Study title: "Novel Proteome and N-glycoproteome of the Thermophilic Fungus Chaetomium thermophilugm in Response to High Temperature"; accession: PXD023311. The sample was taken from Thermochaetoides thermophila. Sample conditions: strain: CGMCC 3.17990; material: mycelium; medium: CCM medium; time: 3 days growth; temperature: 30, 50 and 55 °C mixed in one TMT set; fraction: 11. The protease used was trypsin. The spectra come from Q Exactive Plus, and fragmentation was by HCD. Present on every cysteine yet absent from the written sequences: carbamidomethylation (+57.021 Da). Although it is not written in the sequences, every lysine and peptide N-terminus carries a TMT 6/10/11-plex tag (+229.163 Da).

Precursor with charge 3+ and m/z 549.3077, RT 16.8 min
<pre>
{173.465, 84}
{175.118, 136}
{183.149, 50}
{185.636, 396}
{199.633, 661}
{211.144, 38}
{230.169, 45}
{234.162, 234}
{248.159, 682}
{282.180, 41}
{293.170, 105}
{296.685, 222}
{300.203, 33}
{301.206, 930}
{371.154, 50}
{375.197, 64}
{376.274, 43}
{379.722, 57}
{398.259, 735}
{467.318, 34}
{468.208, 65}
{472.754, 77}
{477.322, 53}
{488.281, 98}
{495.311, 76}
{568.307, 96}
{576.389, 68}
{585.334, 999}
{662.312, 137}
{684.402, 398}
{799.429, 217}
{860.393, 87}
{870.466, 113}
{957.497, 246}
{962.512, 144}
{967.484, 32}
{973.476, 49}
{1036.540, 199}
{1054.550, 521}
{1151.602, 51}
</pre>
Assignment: APPPPSADVPLAER
Certainty: very strong, 99%
Intensity explained: 65%
Cleavages seen: 12 of 13
Neutral mass: 1644.901 Da
Peak identities:
175.118  y1
183.149  internal PL-CO
211.144  internal PL
230.169  whole tag
282.180  internal PLA
293.170  y5(2+)
301.206  b1
371.154  internal PSAD
375.197  y3
398.259  b2
467.318  a3
468.208  internal PPSAD
488.281  y4
495.311  b3
568.307  y5-NH3
585.334  y5
684.402  y6
799.429  y7
870.466  y8
957.497  y9
962.512  b8
1036.540  y10-H2O
1054.550  y10
1151.602  y11